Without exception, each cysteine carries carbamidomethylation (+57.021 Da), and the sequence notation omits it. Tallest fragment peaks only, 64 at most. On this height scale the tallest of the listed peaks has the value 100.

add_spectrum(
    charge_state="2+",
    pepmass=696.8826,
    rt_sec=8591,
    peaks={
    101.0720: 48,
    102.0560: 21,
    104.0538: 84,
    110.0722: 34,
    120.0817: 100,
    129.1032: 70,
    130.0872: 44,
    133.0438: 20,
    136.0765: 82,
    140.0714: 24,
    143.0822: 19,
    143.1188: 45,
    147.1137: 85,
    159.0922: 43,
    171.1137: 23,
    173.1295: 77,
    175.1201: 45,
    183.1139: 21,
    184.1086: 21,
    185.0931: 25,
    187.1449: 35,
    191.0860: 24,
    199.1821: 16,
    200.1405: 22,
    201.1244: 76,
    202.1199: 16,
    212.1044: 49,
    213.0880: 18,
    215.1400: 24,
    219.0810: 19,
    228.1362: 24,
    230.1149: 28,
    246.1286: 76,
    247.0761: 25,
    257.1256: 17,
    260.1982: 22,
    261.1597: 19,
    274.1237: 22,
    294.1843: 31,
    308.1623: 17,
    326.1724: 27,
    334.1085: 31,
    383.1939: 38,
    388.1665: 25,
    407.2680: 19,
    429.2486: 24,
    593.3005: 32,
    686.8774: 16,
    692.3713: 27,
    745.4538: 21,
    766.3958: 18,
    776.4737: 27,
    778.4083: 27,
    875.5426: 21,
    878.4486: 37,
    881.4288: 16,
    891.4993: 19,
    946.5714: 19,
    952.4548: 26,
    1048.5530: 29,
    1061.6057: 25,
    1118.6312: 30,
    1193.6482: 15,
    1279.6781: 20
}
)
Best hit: ISMDAVQQLLFK
Reliability: high
Modifications: none | Elemental formula: C63H105N15O18S | Theoretical neutral mass: 1391.7483 Da | Error: +1.7 ppm | Explained intensity: 38% | Bond coverage: 9 of 11 | Species: Candida albicans | Order taken from the database: Q7-L9
Peak labels: 120.0817 = immonium F | 147.1137 = y1 | 104.0538 = immonium M | 173.1295 = a2 | 201.1244 = b2 | 129.1032 = y1-H2O | 101.0720 = immonium Q | 130.0872 = y1-NH3 | 294.1843 = y2 | 334.1085 = internal SMD | 776.4737 = y6 | 1061.6057 = y9 | 875.5426 = y7 | 183.1139 = b2-H2O | 1279.6781 = y11 | 946.5714 = y8 | 407.2680 = y3
Probable co-eluting peptide: QTIGLWVSDMLK/2 at m/z 695.88, with 230.1149 = b2 | 260.1982 = y2 | 593.3005 = y5 | 692.3713 = y6 | 878.4486 = y7 | 1048.5530 = y9

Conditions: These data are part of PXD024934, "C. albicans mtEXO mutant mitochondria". The sample comes from Candida albicans. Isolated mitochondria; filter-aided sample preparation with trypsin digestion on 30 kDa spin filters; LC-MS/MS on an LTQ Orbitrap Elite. Experimental condition: material: isolated mitochondria; extract: FASP trypsin digest. Protease: trypsin. The peptide ions were fragmented by HCD; the mass spectrometer was LTQ Orbitrap Elite.